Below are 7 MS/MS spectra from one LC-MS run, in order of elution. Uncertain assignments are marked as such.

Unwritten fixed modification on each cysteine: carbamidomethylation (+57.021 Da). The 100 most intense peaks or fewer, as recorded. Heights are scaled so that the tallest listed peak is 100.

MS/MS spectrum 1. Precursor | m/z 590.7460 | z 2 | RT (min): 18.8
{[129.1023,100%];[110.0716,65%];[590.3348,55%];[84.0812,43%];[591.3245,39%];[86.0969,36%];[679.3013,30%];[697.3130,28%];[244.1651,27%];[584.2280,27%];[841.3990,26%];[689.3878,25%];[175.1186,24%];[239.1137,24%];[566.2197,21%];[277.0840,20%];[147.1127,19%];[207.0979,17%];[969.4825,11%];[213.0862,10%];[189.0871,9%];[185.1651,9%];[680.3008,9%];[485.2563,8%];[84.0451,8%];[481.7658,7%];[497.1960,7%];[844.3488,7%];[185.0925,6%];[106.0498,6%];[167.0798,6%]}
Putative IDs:
1. HTEESIM(ox)ETS via the M+1 peak, 99%
Mods: oxidation on M7 | Explained intensity: 43%
What each peak is: immonium E-H2O at 84.0451; immonium L/I at 86.0969; y1 at 106.0498; immonium H at 110.0716; y2-H2O at 189.0871; y2 at 207.0979; b2 at 239.1137; M(ox)E internal at 277.0840; b4 at 497.1960; b5-H2O at 566.2197; b5 at 584.2280; b6-H2O at 679.3013; b6-H2O isotope at 680.3008; b6 at 697.3130; b7 at 844.3488

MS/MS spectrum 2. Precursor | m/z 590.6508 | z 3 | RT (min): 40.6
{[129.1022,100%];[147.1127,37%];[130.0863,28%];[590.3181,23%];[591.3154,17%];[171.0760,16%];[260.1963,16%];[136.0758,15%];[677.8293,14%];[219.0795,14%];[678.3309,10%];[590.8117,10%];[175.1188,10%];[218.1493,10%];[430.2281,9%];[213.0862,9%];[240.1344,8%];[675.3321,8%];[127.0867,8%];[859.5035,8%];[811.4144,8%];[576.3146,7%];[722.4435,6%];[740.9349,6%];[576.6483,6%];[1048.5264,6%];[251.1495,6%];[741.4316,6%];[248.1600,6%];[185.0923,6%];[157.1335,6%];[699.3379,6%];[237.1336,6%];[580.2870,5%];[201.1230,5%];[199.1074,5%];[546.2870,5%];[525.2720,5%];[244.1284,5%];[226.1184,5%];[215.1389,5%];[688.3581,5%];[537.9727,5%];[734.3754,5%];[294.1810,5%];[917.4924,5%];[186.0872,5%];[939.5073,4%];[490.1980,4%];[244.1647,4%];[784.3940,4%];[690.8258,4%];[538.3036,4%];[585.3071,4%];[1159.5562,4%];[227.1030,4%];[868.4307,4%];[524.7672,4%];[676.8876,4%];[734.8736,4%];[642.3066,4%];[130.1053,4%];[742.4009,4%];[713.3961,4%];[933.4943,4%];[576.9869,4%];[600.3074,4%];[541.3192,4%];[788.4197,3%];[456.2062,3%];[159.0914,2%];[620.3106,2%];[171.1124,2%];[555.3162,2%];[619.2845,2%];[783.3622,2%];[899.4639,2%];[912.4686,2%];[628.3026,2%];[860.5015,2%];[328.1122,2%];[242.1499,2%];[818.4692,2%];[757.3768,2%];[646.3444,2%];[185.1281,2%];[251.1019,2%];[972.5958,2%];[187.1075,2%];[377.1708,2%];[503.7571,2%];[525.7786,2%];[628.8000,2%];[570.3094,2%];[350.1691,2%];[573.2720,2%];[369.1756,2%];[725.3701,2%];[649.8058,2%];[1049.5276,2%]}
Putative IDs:
1. (carb)-DMKDKHLHSYVILK, 65%
2. DMK(carb)DKHLHSYVILK, 20%
What each peak is (first sequence): y1-H2O at 129.1022; y1-NH3 at 130.0863; y1-H2O isotope at 130.1053; immonium Y at 136.0758; y1 at 147.1127; y2 at 260.1963; SYV internal at 350.1691; y13+++ at 537.9727; y13+++ isotope at 538.3036; b10++ at 649.8058; y11++ at 676.8876; b11-NH3++ at 690.8258; b11++ at 699.3379; y6 at 722.4435; y12++ at 740.9349; y12++ isotope at 741.4316; y7 at 859.5035; y7 isotope at 860.5015; y8 at 972.5958

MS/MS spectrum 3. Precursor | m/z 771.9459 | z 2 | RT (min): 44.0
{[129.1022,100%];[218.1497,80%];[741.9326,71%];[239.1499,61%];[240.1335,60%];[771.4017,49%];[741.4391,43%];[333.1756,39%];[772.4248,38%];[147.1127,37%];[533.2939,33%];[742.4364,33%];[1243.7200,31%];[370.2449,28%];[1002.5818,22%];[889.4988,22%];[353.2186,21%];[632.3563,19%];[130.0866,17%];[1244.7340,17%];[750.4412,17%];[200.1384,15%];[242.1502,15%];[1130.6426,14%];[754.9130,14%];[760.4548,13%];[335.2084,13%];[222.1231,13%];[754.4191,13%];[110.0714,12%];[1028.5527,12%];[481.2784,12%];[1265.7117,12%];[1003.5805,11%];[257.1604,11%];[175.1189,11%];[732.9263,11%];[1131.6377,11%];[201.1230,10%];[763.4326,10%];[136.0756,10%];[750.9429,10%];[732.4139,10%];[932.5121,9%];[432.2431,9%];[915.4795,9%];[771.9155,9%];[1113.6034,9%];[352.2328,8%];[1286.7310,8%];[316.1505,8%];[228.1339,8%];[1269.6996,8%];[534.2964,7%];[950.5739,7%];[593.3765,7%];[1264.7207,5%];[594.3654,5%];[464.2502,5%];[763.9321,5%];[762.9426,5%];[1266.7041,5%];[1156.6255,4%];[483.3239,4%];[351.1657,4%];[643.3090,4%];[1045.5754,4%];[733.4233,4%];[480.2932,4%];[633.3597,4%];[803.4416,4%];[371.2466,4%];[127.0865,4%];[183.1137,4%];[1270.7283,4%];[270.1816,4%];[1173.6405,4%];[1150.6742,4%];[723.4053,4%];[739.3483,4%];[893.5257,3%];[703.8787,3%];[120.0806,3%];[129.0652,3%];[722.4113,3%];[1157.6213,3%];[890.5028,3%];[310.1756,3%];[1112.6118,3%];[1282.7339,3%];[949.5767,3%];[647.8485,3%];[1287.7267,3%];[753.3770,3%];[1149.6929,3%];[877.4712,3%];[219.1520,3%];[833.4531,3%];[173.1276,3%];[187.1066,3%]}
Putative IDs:
1. QKLQLEK(carb)VTVDAK, 90%
Mods: carbamylation on K7 | Explained intensity: 52%
What each peak is: y1-H2O at 129.1022; y1-NH3 at 130.0866; y1 at 147.1127; y2-H2O at 200.1384; y2-NH3 at 201.1230; y2 at 218.1497; y2 isotope at 219.1520; b2-H2O at 239.1499; b2-NH3 at 240.1335; LQ internal at 242.1502; b2 at 257.1604; y3-NH3 at 316.1505; y3 at 333.1756; b3-H2O at 352.2328; b3-NH3 at 353.2186; b3 at 370.2449; b3 isotope at 371.2466; y4 at 432.2431; b4-H2O at 480.2932; b4-NH3 at 481.2784; y5 at 533.2939; y5 isotope at 534.2964; b5-H2O at 593.3765; b5-NH3 at 594.3654; y6 at 632.3563; y6 isotope at 633.3597; b6-H2O at 722.4113; b6-NH3 at 723.4053; prec-H2O++ at 762.9426; prec-NH3++ at 763.4326; prec-NH3++ isotope at 763.9321; b7-H2O at 893.5257; y8-NH3 at 915.4795; y8 at 932.5121; y9-NH3 at 1028.5527; y9 at 1045.5754; y10-NH3 at 1156.6255; y10-NH3 isotope at 1157.6213; y10 at 1173.6405; y11-NH3 at 1269.6996; y11 at 1286.7310; y11 isotope at 1287.7267

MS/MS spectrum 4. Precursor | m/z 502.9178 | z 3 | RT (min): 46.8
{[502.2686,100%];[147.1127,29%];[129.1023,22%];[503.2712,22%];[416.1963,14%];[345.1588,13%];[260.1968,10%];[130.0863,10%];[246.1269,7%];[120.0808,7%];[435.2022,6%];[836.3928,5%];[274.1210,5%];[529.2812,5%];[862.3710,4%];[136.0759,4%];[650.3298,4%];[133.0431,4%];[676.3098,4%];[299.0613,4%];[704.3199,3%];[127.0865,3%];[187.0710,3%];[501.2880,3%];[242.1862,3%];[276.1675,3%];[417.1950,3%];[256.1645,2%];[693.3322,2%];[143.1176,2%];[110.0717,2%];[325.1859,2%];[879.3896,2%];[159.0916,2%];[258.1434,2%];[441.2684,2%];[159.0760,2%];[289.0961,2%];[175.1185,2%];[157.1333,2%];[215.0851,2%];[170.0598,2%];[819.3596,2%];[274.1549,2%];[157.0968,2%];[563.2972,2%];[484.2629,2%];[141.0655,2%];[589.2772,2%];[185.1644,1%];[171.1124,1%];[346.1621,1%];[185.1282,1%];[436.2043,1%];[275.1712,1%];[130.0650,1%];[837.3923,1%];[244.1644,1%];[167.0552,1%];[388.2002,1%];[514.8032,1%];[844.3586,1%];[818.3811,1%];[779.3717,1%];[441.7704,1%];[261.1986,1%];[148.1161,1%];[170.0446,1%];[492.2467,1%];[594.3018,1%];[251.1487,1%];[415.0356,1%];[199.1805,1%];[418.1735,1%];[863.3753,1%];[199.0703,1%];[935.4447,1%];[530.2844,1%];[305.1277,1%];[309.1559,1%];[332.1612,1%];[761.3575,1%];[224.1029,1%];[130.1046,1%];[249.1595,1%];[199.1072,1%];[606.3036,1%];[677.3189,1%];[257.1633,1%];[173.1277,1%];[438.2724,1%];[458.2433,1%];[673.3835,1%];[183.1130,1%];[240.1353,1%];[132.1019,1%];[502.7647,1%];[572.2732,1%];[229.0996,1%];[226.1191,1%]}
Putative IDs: no reliable match

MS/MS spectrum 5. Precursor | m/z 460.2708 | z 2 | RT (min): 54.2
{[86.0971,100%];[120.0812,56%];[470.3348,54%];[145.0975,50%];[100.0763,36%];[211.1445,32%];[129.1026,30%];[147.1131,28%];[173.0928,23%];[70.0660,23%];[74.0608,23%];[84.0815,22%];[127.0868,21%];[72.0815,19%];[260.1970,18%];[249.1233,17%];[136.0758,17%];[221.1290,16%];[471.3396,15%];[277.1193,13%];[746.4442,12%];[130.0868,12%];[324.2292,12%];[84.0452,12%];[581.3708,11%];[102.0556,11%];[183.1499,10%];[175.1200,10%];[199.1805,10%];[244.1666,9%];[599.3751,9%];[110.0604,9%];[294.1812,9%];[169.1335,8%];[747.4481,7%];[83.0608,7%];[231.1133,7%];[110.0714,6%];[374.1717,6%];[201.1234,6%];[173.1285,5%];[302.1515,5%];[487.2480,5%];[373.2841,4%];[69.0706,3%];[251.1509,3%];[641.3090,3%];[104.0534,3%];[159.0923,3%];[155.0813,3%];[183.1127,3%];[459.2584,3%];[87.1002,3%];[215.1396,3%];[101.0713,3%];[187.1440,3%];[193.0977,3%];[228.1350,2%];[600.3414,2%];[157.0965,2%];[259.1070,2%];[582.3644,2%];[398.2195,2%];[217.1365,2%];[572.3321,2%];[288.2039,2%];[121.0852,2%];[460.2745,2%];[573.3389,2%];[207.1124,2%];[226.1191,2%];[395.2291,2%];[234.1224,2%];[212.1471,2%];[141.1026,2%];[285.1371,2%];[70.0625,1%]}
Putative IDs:
1. ATFEPLIK via the M+1 peak, 99%
Mods: none | Explained intensity: 73%
What each peak is: immonium P at 70.0660; immonium T at 74.0608; immonium E-H2O at 84.0452; immonium K-NH3 at 84.0815; immonium L/I at 86.0971; immonium L/I isotope at 87.1002; immonium E at 102.0556; immonium F at 120.0812; immonium F isotope at 121.0852; y1-H2O at 129.1026; y1-NH3 at 130.0868; a2 at 145.0975; y1 at 147.1131; b2-H2O at 155.0813; b2 at 173.0928; PL-CO internal at 183.1499; PL internal at 211.1445; PL internal isotope at 212.1471; TF-CO internal at 221.1290; TF-H2O internal at 231.1133; TF internal at 249.1233; FE-H2O internal at 259.1070; y2 at 260.1970; FE internal at 277.1193; b3-H2O at 302.1515; PLI internal at 324.2292; y3 at 373.2841; FEP internal at 374.1717; y4 at 470.3348; y4 isotope at 471.3396; y5-H2O at 581.3708; y5 at 599.3751; y6 at 746.4442; y6 isotope at 747.4481

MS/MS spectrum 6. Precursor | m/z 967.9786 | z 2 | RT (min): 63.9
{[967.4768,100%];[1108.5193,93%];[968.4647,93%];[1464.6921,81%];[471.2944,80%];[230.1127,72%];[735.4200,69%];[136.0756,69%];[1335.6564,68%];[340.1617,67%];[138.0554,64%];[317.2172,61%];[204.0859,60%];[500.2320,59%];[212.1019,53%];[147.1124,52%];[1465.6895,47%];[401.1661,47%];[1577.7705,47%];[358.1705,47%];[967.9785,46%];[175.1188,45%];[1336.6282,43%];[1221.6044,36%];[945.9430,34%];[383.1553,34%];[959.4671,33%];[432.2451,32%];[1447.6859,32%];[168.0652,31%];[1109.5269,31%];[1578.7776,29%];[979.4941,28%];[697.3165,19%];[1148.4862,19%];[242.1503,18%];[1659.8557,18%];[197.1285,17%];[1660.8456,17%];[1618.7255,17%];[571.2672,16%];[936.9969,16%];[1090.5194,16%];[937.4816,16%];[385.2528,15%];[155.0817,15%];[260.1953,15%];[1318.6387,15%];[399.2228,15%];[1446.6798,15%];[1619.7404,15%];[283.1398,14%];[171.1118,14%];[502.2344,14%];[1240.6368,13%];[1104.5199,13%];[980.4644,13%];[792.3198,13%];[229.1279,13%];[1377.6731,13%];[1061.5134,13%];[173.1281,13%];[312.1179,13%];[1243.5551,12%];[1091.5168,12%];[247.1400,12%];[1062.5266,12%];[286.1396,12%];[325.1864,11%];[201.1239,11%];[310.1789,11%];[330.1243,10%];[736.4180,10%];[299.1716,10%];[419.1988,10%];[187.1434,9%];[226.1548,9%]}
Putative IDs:
1. AGTQIENIEEDFRN(deam)GLK, 99%
Mods: deamidation on N14 | Explained intensity: 51%
What each peak is: y1 at 147.1124; GL internal at 171.1118; b3-H2O at 212.1019; b3 at 230.1127; QI internal at 242.1503; y2 at 260.1953; N(deam)GL internal at 286.1396; y3 at 317.2172; b4-H2O at 340.1617; b4 at 358.1705; DFR internal at 419.1988; y4 at 432.2451; b7-NH3 at 697.3165; y6 at 735.4200; y6 isotope at 736.4180; prec-NH3++ at 959.4671; prec++ at 967.9785; y8 at 979.4941; y9-H2O at 1090.5194; y9-H2O isotope at 1091.5168; y9 at 1108.5193; y9 isotope at 1109.5269; y10 at 1221.6044; y11-NH3 at 1318.6387; y11 at 1335.6564; y12-H2O at 1446.6798; y12-NH3 at 1447.6859; y12 at 1464.6921; y12 isotope at 1465.6895; y13 at 1577.7705; y13 isotope at 1578.7776; b14 at 1618.7255; b14 isotope at 1619.7404

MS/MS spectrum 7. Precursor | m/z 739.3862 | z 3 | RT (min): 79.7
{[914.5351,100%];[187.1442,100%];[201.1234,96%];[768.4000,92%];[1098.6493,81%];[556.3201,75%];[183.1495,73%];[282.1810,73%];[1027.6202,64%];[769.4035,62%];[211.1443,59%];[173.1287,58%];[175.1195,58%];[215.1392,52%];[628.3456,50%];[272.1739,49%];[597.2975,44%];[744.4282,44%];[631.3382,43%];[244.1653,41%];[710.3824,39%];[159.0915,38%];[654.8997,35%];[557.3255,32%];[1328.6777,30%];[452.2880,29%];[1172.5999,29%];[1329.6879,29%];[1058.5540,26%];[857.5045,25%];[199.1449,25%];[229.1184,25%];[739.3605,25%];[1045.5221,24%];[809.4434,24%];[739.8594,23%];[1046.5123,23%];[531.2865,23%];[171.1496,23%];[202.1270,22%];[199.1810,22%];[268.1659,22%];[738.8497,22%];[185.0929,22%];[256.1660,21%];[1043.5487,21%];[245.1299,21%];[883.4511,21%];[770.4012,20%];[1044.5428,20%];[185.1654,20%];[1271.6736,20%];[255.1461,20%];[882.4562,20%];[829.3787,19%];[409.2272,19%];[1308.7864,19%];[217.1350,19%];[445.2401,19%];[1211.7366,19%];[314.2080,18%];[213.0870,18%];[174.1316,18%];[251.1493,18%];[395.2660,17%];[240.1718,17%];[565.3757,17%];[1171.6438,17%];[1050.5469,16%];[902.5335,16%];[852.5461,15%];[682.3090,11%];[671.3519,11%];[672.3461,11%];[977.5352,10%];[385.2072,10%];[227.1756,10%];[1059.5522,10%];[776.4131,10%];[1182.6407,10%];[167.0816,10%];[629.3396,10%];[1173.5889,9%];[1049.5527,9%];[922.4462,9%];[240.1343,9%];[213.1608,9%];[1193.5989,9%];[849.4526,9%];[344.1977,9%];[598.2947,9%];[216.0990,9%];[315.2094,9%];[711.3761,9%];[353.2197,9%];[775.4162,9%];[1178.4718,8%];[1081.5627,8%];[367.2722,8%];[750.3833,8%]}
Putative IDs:
1. VVGILEWNGSIYNPDGINPR via the M+3 peak, 80%
2. VVGILEWN(deam)GSIYNPDGINPR via the M+2 peak, 10%
What each peak is (first sequence): immonium W at 159.0915; a2 at 171.1496; y1 at 175.1195; b2 at 199.1449; y2-NH3 at 255.1461; b3 at 256.1660; y2 at 272.1739; y5 at 556.3201; y5 isotope at 557.3255; y6 at 671.3519; y7-H2O at 750.3833; y7 at 768.4000; y7 isotope at 769.4035; y7 2nd isotope at 770.4012; y8 at 882.4562; y9 at 1045.5221

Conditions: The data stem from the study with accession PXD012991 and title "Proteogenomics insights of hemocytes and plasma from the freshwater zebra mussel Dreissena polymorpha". Species sampled: Dreissena polymorpha. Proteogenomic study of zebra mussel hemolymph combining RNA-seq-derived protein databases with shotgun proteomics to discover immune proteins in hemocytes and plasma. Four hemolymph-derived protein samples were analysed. The protease used was trypsin. Recorded on Q Exactive.